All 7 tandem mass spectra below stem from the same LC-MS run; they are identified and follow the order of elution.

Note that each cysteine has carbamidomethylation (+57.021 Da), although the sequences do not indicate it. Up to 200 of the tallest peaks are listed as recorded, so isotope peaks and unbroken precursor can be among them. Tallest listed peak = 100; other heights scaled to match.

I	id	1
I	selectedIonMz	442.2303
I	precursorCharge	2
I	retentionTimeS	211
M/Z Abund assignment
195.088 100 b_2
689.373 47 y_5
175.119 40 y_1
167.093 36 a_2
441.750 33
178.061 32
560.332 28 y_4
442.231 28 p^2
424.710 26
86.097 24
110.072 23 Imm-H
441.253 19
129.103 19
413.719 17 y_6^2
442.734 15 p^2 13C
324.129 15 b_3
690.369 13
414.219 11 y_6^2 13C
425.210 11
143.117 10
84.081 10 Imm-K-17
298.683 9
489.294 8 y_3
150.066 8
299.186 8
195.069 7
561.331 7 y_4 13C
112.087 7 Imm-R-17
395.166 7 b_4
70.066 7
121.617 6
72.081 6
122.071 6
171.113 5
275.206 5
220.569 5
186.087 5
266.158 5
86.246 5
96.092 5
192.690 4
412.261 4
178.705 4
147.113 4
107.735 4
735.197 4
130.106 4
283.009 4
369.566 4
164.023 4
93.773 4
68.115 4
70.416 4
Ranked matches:
- GHEAWKR | near certain, 98%
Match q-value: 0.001
From protein: Cholesterol oxidase (ASPBRDRAFT_204420, A0A1L9URA2)
Protein positions: 241-247

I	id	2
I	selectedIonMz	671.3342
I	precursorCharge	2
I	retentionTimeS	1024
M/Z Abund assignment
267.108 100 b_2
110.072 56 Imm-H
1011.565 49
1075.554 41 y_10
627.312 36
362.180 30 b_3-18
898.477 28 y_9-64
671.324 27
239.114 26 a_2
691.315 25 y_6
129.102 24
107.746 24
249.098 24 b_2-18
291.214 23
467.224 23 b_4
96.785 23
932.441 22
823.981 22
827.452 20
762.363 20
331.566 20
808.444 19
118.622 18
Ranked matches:
- HELSIAPAM[Oxidation]NSR | very likely, 90%
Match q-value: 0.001
From protein: Protein kinase domain-containing protein (ASPBRDRAFT_198794, A0A1L9UC55)
Protein positions: 350-361

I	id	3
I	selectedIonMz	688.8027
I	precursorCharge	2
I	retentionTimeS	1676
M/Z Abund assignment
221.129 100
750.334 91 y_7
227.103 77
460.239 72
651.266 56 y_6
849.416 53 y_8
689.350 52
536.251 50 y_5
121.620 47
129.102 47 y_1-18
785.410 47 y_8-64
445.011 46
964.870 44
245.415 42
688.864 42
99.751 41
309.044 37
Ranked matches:
- DGPEEVVDAM[Oxidation]GNK | very likely, 90%
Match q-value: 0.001
From protein: ABC transporter domain-containing protein (ASPBRDRAFT_29354, A0A1L9UKX1)
Protein positions: 1015-1027

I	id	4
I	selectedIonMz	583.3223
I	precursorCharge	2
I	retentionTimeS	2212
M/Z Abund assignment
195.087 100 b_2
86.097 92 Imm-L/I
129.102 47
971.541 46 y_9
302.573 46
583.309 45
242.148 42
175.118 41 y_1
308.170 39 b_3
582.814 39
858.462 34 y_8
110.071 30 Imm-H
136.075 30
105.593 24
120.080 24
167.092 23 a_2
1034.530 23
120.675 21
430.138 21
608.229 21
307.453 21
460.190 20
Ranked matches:
- GHLAEAADLLR | very likely, 90%
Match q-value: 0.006
From protein: Nuclear pore complex protein Nup85 (ASPBRDRAFT_137580, A0A1L9U4G9)
Protein positions: 415-425

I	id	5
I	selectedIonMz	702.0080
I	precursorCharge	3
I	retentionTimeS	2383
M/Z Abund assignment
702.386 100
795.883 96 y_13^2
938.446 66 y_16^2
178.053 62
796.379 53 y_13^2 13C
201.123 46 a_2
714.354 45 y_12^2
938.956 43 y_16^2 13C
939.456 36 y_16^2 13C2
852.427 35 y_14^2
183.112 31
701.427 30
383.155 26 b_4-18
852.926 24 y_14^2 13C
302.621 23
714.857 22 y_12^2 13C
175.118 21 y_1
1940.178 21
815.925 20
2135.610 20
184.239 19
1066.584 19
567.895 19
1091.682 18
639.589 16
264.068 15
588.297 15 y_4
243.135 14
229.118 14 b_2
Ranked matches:
- EVGDIYATREPGEVFHER | very likely, 90%
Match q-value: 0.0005
From protein: PCI domain-containing protein (ASPBRDRAFT_112510, A0A1L9V346)
Protein positions: 568-585

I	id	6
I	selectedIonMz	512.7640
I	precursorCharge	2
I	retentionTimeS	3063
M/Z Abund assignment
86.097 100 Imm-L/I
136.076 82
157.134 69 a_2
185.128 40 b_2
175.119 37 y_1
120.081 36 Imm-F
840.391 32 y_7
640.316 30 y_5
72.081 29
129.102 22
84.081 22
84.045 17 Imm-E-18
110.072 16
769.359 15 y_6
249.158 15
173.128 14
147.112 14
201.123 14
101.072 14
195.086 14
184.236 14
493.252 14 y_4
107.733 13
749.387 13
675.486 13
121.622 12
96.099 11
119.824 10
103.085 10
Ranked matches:
- ALAEFFNGR | near certain, 99%
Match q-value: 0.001
From protein: SWIRM domain-containing protein (ASPBRDRAFT_54213, A0A1L9UKW2)
Protein positions: 152-160

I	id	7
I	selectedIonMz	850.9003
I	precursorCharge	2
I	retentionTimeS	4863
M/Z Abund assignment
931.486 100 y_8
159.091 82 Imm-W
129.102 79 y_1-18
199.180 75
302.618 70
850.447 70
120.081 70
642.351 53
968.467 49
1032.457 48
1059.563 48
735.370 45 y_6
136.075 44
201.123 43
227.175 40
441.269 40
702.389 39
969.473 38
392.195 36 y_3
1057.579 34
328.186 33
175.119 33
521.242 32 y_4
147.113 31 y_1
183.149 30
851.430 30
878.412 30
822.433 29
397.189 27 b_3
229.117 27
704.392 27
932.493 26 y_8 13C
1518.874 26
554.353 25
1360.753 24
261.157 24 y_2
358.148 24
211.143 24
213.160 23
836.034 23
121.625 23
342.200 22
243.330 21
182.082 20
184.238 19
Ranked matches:
- [Gln->pyro-Glu]-QVWGNSDPVTLEMNK | near certain, 99%
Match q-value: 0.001
From protein: Nephrocystin 3-like N-terminal domain-containing protein (ASPBRDRAFT_162737, A0A1L9U5M6)
Protein positions: 1844-1858

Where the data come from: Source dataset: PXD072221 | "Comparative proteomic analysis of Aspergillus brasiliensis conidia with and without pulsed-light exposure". Sampled organism(s): Aspergillus brasiliensis CBS 101740. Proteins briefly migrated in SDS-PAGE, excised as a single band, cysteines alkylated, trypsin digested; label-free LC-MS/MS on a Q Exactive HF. The sample: strain: CBS 101740; material: conidia; treatment: untreated control; dose: 0 J/cm2. The digesting enzyme was trypsin. Acquisition was done on Q Exactive HF.